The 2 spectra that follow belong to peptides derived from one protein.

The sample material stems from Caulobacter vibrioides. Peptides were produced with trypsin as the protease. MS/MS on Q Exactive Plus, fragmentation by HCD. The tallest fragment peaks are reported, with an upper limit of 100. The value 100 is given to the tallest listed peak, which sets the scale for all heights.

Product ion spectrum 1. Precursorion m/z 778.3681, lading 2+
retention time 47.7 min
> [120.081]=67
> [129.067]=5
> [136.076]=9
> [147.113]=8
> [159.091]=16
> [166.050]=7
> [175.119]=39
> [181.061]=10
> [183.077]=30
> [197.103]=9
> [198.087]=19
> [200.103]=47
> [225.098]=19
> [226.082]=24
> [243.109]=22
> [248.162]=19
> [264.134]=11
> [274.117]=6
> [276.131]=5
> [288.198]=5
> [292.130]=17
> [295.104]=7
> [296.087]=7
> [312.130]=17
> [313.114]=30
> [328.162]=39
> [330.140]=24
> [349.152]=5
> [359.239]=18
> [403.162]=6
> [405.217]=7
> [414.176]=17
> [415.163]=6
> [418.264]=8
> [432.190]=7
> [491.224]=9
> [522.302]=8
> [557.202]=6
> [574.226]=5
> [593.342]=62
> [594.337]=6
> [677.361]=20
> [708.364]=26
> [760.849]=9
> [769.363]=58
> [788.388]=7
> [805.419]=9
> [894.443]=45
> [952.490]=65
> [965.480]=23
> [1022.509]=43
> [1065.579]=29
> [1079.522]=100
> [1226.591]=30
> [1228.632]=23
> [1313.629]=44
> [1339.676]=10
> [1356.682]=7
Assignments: 120.081: immonium F; 129.067: int(GA); 136.076: immonium Y; 159.091: immonium W; 175.119: y1; 225.098: b2-H2O; 226.082: b2-NH3; 243.109: b2; 274.117: int(SFG-H2O); 292.130: int(SFG); 312.130: b3-H2O; 313.114: b3-NH3; 330.140: b3; 349.152: int(NSF); 359.239: y3; 522.302: y4; 574.226: b6-NH3; 593.342: y5; 708.364: y6; 769.363: prec-H2O++; 894.443: y7; 965.480: y8; 1022.509: y9; 1079.522: y10; 1226.591: y11; 1313.629: y12
Top hit: QNSFGGAWDAYAIR
ID confidence: 99%
Apparently also in the isolation window: AQQYIFQMQGLTK [z=2] - 147.113: y1; 200.103: b2; 248.162: y2; 328.162: b3; 418.264: y4; 491.224: b4; 677.361: y6; 805.419: y7; 952.490: y8; 1065.579: y9; 1228.632: y10

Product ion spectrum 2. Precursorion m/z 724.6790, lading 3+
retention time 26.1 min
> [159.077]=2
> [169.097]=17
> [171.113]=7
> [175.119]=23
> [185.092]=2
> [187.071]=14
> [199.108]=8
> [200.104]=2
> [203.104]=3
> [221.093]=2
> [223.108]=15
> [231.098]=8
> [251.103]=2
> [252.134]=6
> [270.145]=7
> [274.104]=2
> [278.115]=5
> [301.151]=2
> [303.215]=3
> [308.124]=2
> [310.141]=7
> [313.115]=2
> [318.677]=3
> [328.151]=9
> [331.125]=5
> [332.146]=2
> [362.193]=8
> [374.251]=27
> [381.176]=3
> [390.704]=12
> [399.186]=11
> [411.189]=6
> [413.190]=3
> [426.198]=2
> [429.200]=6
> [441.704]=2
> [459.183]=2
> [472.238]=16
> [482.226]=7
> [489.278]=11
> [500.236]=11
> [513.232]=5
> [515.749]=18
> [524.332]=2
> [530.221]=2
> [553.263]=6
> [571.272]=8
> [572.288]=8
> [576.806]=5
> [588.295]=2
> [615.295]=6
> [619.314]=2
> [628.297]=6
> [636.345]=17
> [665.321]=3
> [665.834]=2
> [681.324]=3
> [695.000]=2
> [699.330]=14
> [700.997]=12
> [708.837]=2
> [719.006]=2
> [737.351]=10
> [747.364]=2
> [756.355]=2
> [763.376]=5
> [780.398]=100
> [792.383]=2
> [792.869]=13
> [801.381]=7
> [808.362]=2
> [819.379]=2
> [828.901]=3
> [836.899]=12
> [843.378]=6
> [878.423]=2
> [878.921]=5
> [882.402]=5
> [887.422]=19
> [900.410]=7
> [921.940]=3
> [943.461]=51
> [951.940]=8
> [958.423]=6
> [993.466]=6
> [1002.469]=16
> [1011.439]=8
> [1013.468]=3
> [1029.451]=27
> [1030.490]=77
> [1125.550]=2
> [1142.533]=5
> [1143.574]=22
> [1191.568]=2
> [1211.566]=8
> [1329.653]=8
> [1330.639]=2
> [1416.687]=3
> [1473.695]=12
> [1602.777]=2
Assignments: 159.077: int(GE-CO); 169.097: b2; 171.113: int(PT-CO); 175.119: y1; 187.071: int(GE); 199.108: int(PT); 200.104: int(AQ); 203.104: int(TE-CO); 221.093: int(YG); 223.108: int(SY-CO); 231.098: int(TE); 251.103: int(SY); 252.134: b3-H2O; 270.145: b3; 274.104: int(SGE); 301.151: int(TAQ); 303.215: y2; 308.124: int(SYG); 310.141: int(PTE-H2O); 318.677: y5++; 328.151: int(PTE); 331.125: int(GSGE); 332.146: int(TET); 362.193: y6++; 374.251: y3; 381.176: b4-H2O; 390.704: y7++; 399.186: b4; 429.200: int(PTET); 472.238: y8++; 482.226: b5-H2O; 489.278: y4; 500.236: b5; 515.749: y9++; 553.263: b6-H2O; 571.272: b6; 572.288: y10++; 619.314: y5-NH3; 628.297: y11-NH3++; 636.345: y5; 665.321: y12++; 681.324: b7-H2O; 699.330: b7; 700.997: y20+++; 708.837: y13++; 719.006: prec-NH3+++; 737.351: y14++; 756.355: b8; 763.376: y7-NH3; 780.398: y7; 792.383: y15-H2O++; 792.869: y15-NH3++; 801.381: y15++; 836.899: y16++; 843.378: b9; 878.423: y17-H2O++; 878.921: y17-H2O++ isotope; 882.402: b10-H2O; 887.422: y17++; 900.410: b10; 943.461: y8; 951.940: y18++; 993.466: y19-H2O++; 1002.469: y19++; 1011.439: b11-H2O; 1013.468: y9-NH3; 1029.451: b11; 1030.490: y9; 1142.533: b12; 1143.574: y10; 1329.653: y12; 1416.687: y13; 1473.695: y14
Top hit: APTETAQGSGELSYGSFDAKR
ID confidence: 98%

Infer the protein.
TonB-dependent receptor (CCNA_01585, A0A0H3C7T0).

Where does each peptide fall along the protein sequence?
QNSFGGAWDAYAIR (90-103), APTETAQGSGELSYGSFDAKR (164-184).

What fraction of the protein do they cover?
35 of its 693 residues (5%).